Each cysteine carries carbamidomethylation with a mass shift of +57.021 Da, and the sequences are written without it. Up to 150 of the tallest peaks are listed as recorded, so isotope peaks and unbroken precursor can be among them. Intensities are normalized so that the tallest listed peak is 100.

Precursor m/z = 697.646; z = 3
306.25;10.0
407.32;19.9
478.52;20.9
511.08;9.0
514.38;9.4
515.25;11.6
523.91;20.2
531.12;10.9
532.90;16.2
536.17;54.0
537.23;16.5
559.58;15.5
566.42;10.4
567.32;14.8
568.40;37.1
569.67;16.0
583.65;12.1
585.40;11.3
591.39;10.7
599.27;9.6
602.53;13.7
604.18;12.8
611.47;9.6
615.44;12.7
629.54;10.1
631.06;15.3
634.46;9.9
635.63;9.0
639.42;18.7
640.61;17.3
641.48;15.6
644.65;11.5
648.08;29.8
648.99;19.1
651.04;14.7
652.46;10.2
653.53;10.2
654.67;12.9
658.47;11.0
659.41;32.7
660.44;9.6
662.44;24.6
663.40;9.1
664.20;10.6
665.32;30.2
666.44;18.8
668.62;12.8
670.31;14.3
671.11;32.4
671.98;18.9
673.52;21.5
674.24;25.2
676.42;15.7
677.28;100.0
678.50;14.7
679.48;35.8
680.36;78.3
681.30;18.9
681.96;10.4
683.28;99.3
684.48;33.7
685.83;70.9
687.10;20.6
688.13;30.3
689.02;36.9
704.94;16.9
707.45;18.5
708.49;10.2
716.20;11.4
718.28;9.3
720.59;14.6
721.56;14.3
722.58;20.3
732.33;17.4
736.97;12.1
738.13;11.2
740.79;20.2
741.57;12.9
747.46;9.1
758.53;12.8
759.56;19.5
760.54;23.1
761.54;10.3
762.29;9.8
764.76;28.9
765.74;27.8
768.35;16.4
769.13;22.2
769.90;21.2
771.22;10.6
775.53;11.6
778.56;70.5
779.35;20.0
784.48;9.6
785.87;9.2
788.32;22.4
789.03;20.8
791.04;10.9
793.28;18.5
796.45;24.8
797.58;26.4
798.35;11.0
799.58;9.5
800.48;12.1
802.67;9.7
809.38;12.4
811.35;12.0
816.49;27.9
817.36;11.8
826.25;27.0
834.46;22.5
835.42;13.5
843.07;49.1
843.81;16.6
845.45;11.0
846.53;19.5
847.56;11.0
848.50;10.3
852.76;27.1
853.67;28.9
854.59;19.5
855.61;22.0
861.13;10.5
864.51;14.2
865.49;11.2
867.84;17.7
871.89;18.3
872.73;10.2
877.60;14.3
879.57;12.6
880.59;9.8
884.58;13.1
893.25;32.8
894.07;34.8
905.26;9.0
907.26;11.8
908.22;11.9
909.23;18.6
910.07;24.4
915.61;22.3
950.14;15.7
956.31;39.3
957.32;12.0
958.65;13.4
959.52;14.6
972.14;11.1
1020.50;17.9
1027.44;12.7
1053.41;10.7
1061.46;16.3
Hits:
1. DRGNLDYTEACIFETMR, probability 99%
Chemical formula: C87H135N25O31S2; Explained intensity: 20%; Cleavages seen: 10 of 16; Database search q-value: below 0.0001; Measured neutral mass: 2089.916 Da; Stretches of unproven order: R2-L5, Y7-E9, M16-R17
Marked peaks: 514.38 y8++ | 532.90 b9++ | 536.17 y4 | 537.23 y4 isotope | 568.40 b10++ | 659.41 y16+++ | 671.11 b6 | 683.28 y5 | 704.94 b12++ | 768.35 y12++ | 778.56 b13++ | 796.45 y6 | 843.07 b14++ | 893.25 b15++ | 956.31 y7 | 957.32 y7 isotope | 1027.44 y8

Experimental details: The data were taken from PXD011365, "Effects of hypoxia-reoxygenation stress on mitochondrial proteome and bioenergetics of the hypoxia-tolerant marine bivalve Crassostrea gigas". The sample was prepared from Magallana gigas. Conditions of this sample: material: gill mitochondria; extract: phosphoprotein-enriched mitochondrial proteins. The sample was digested using trypsin. Low-resolution MS/MS; allow 0.5 m/z on fragment masses.